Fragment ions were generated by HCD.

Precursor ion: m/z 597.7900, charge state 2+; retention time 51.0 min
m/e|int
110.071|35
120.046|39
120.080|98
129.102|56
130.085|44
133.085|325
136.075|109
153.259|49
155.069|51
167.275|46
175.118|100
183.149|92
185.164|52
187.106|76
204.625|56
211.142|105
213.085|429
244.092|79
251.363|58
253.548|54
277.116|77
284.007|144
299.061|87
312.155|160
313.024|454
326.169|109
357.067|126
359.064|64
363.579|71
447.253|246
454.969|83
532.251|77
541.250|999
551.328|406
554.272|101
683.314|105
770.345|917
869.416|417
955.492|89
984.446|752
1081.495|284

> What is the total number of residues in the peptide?
Residues: 10.

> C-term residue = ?
Arginine, R.

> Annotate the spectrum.
mz,ion
175.118,y1
554.272,y4
683.314,y5
770.345,y6
869.416,y7
984.446,y8
1081.495,y9
541.250,y9²⁺
211.142,b2
326.169,b3
183.149,a2
187.106,int VS
213.085,int PD
277.116,int EF
312.155,int PDV
120.080,imm(F)

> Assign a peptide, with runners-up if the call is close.
- LPDVSEFMTR, 99%

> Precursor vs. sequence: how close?
m/z (calc) = 597.7948; error = -8.0 ppm.

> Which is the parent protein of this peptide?
Endoplasmic reticulum membrane protein complex subunit 7 (EMC7, Q9NPA0), residues 207 to 216.

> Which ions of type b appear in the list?
b2 and b3.

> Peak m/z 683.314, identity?
The identity of the m/z 683.314 peak is y5: the last 5 residues (EFMTR), charge 1+.